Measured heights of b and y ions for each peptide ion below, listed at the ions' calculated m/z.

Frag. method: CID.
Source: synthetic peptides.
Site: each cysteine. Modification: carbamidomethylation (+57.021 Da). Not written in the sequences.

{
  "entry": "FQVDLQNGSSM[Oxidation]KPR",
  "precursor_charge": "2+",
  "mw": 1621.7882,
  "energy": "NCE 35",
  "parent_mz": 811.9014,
  "mass": [272.172,276.134,375.203,400.267,446.719,490.230,547.302,567.290,603.314,624.804,634.334,674.338,676.319,721.366,724.846,731.372,738.367,778.388,845.415,892.431,902.437,989.469,1020.489,1076.501,1133.573,1223.536,1248.600,1347.669,1351.631,1448.684,1475.727],
  "abundance": [19,26,10,6,5,26,9,66,17,29,100,75,2,18,17,28,30,56,16,70,4,9,39,10,56,5,27,23,9,3,19],
  "annotation": ["y2+","b2+","b3+","y3+","y8++","b4+","y4+","y10++","b5+","y11++","y5+","y12++","b12++","y6+","b13++","b6+","y13++","y7+","b7+","y8+","b8+","b9+","y9+","b10+","y10+","b11+","y11+","y12+","b12+","b13+","y13+"]
}

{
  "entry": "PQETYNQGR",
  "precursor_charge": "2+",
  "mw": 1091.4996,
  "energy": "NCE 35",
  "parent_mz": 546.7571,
  "mass": [175.119,226.119,232.140,319.156,355.161,360.199,369.680,434.201,456.209,474.242,498.231,619.272,637.305,733.315,738.353,861.374,867.396,918.395,995.454],
  "abundance": [1,31,6,1,20,6,1,1,9,18,7,3,20,3,45,2,100,1,7],
  "annotation": ["y1+","b2+","y2+","y5++","b3+","y3+","y6++","y7++","b4+","y4+","y8++","b5+","y5+","b6+","y6+","b7+","y7+","b8+","y8+"]
}

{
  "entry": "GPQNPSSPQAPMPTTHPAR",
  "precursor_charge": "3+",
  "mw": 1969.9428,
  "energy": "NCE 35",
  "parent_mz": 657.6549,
  "mass": [240.638,246.156,283.140,291.161,343.209,390.212,397.183,480.268,494.236,504.258,539.777,581.268,581.315,652.332,668.300,682.363,695.848,739.364,765.353,779.416,787.891,814.878,844.912,863.404,893.411,898.923,908.942,910.456,957.468,964.448,1007.509,1061.501,1078.546,1192.542,1206.605,1303.658,1491.690],
  "abundance": [1,1,3,1,6,17,12,4,3,15,15,5,5,1,3,3,10,10,1,32,100,3,40,1,5,2,4,4,1,10,22,1,5,4,1,1,1],
  "annotation": ["y4++","y2+","b3+","y5++","y3+","y7++","b4+","y4+","b5+","y9++","y10++","b6+","y5+","y12++","b7+","y6+","y13++","y14++","b8+","y7+","y15++","b16++","y16++","b17++","b9+","b18++","y17++","y8+","y18++","b10+","y9+","b11+","y10+","b12+","y11+","y12+","b15+"]
}

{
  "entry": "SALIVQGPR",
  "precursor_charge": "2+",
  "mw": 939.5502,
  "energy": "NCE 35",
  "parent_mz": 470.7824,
  "mass": [159.076,175.119,229.130,272.160,272.172,278.664,329.193,335.206,385.245,391.748,427.266,457.252,484.313,556.320,612.372,669.393,669.404,766.446,782.488,853.525],
  "abundance": [5,1,1,48,48,1,60,1,47,56,1,38,22,100,35,60,60,1,15,1],
  "annotation": ["b2+","y1+","y4++","b3+","y2+","y5++","y3+","y6++","b4+","y7++","y8++","y4+","b5+","y5+","b6+","b7+","y6+","b8+","y7+","y8+"]
}

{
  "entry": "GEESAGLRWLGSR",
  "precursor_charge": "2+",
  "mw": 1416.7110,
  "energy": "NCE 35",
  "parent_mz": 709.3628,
  "mass": [262.151,316.114,319.172,403.146,432.257,444.264,472.775,474.183,508.293,531.205,550.280,551.809,578.791,616.331,618.336,644.289,774.437,800.390,887.521,944.542,986.469,1099.553,1102.612,1156.575,1243.607],
  "abundance": [2,3,4,2,6,1,4,1,4,1,1,70,3,100,27,5,2,9,1,4,4,15,2,7,10],
  "annotation": ["y2+","b3+","y3+","b4+","y4+","y7++","y8++","b5+","y9++","b6+","b10++","y10++","b11++","y11++","y5+","b7+","y6+","b8+","y7+","y8+","b9+","b10+","y10+","b11+","b12+"]
}

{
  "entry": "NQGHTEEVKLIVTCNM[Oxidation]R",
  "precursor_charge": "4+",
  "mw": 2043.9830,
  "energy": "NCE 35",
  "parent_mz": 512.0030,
  "mass": [175.119,218.602,219.098,243.109,298.618,300.130,322.154,334.143,349.141,384.207,398.676,417.223,417.230,436.197,437.189,448.199,450.245,455.218,460.244,483.928,503.258,536.941,537.272,538.237,568.788,575.807,582.627,596.228,601.634,624.298,625.330,625.341,644.321,667.279,674.865,689.863,697.276,725.388,754.384,796.322,796.344,805.404,862.425,873.437,895.390,909.428,935.943,1022.512,1136.569],
  "abundance": [2,1,1,9,7,2,4,2,20,2,5,4,4,28,9,2,13,9,3,28,100,1,2,1,2,1,3,40,90,1,12,12,16,5,12,6,16,5,2,3,3,3,1,1,4,1,1,1,1],
  "annotation": ["y1+","y3++","b4++","b2+","y4++","b3+","y2+","b6++","y5++","y9+++","y6++","b11+++","y10+++","y3+","b4+","b8++","b12+++","y7++","y11+++","b13+++","y12+++","y13+++","b14+++","b5+","b10++","y9++","y14+++","y4+","y15+++","b16+++","b11++","y10++","y16+++","b6+","b12++","y11++","y5+","b13++","y12++","b7+","y6+","b14++","b15++","y14++","b8+","y7+","b16++","y8+","b10+"]
}